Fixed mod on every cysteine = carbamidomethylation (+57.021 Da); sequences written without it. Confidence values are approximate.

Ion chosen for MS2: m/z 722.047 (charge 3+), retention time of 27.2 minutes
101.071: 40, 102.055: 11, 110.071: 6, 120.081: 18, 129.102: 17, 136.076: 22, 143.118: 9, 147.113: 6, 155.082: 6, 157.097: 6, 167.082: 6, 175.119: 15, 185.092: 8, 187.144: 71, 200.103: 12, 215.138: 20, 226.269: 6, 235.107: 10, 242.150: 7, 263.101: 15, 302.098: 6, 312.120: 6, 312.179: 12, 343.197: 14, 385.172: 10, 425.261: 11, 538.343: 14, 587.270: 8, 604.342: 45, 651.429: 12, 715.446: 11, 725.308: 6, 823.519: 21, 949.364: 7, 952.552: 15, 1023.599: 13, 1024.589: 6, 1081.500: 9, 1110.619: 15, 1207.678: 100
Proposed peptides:
1. TLQAEEDGLPSAETALLLHR | 0.99
Chemical formula: C93H154N26O33; Monoisotopic mass: 2163.1172 Da; Bond coverage: 12 of 19; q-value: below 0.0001; Observed mass: 2163.119 Da
Fragment ions:
101.071: 40 imm(Q), 102.055: 11 imm(E), 110.071: 6 imm(H), 120.081: 18 unknown, 129.102: 17 unknown, 136.076: 22 unknown, 143.118: 9 unknown, 147.113: 6 unknown, 155.082: 6 unknown, 157.097: 6 int. PS-CO, 167.082: 6 int. PS-H2O, 175.119: 15 y1, 185.092: 8 int. PS, 187.144: 71 a2, 200.103: 12 int. QA, 215.138: 20 b2, 226.269: 6 unknown, 235.107: 10 unknown, 242.150: 7 int. LQ, 263.101: 15 unknown, 302.098: 6 int. EDG, 312.120: 6 unknown, 312.179: 12 y2, 343.197: 14 b3, 385.172: 10 int. PSAE, 425.261: 11 y3, 538.343: 14 y4, 587.270: 8 unknown, 604.342: 45 y11(2+), 651.429: 12 y5, 715.446: 11 unknown, 725.308: 6 unknown, 823.519: 21 y7, 949.364: 7 unknown, 952.552: 15 y8, 1023.599: 13 y9, 1024.589: 6 unknown, 1081.500: 9 unknown, 1110.619: 15 y10, 1207.678: 100 y11

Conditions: Enzymatic digestion was performed using trypsin. Recorded on Orbitrap Exploris 480.